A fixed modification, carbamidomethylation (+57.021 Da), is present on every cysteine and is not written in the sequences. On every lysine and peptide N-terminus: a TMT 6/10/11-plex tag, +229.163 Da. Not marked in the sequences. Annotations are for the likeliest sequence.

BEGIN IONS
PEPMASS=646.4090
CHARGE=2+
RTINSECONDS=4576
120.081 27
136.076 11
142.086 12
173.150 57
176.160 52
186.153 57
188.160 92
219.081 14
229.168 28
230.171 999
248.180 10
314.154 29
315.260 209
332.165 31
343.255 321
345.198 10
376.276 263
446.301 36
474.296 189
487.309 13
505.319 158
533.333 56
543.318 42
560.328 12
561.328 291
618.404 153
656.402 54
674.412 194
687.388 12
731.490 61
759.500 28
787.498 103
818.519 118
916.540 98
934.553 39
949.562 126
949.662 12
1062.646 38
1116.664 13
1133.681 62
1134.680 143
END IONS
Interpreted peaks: internal MS at 219.081; cleaved tag at 230.171; internal MSL-H2O at 314.154; a1 at 315.260; internal MSL at 332.165; b1 at 343.255; y1 at 376.276; a2 at 446.301; b2 at 474.296; y2-H2O at 487.309; y2 at 505.319; a3 at 533.333; b3-H2O at 543.318; b3 at 561.328; y3 at 618.404; b4-H2O at 656.402; b4 at 674.412; y4 at 731.490; a5 at 759.500; b5 at 787.498; y5 at 818.519; b6 at 916.540; y6 at 949.562
Ranking:
* LMSLLEK: 99%
Molecular formula: C53[13C]8H108N10[15N]2O15S
Error: +3.7 ppm
Intensity explained: 84%
Bond coverage: 6 of 6
Protein: Ryanodine receptor 1 (Ryr1, E9PZQ0)
Residues: 2064-2070
Protein's organism: Mus musculus

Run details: Material from Mus musculus was analysed. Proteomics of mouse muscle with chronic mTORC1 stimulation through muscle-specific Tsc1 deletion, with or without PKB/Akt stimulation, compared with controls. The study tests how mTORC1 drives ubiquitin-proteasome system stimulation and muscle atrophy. Sample details: material: skeletal muscle. The digesting enzyme was trypsin. The peptides were measured on Q Exactive HF.